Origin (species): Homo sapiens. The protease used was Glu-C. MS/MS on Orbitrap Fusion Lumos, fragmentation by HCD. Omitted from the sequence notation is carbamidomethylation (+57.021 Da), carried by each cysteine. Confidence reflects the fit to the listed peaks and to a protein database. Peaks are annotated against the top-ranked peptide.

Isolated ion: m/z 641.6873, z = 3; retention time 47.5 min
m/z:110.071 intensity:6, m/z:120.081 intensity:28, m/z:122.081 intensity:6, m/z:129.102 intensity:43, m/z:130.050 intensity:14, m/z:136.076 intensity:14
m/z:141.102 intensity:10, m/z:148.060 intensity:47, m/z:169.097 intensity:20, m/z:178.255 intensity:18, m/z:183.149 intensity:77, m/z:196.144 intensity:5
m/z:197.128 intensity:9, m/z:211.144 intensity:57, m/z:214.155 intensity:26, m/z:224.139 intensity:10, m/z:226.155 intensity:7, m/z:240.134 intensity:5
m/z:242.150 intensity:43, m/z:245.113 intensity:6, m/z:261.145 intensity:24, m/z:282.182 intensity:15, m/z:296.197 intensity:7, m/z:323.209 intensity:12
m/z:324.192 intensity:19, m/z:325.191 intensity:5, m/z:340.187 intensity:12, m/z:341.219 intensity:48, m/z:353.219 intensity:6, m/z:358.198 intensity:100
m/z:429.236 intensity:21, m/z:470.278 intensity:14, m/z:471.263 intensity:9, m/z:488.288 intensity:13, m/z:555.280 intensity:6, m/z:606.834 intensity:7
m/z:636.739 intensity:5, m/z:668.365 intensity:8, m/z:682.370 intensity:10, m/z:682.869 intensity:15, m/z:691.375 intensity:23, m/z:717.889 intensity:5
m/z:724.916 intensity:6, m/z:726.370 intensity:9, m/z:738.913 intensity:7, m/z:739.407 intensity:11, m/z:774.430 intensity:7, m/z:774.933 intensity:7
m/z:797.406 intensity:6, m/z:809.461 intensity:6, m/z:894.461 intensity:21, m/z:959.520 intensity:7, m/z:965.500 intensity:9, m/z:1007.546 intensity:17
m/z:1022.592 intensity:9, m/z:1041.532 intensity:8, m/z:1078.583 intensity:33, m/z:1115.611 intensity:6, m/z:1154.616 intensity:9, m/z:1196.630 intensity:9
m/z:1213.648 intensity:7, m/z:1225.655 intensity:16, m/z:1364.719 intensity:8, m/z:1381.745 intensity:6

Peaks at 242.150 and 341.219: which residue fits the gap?
The residue mass of valine (V) is 99.068, which matches the gap of 99.069.

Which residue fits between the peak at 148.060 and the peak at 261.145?
They sit 113.085 apart, and that matches leucine or isoleucine (L/I) (residue mass 113.084).

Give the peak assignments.
immonium F: 120.081
y1-18: 130.050
int. PA-28: 141.102
y1: 148.060
int. PA: 169.097
int. PL-28: 183.149
int. PL: 211.144
a2: 214.155
b2-18: 224.139
b2: 242.150
y2: 261.145
int. PAI: 282.182
b3-18: 323.209
b3-17: 324.192
y3-18: 340.187
b3: 341.219
int. PAIA: 353.219
y3: 358.198
y4: 429.236
b4-18: 470.278
b4-17: 471.263
b4: 488.288
b12-18^2: 682.370
b12-18^2+i: 682.869
b12^2: 691.375
int. PLEKEE: 726.370
b13-18^2: 738.913
b13-17^2: 739.407
b14-18^2: 774.430
b14-18^2+i: 774.933
b7-18: 809.461
y10-18: 1078.583
b10-17: 1196.630
b10: 1213.648
b12-17: 1364.719
b12: 1381.745

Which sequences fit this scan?
QLVFPLEKEEPAIAPIE
Probability correct: 99%

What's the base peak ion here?
You are looking at y3 at m/z 358.198, which corresponds to the last 3 residues (PIE), charge 1+.

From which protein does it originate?
U3 small nucleolar RNA-associated protein 14 homolog A (UTP14A, Q9BVJ6), residues 156 to 172.

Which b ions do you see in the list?
b2, b3, b4, b10 and b12.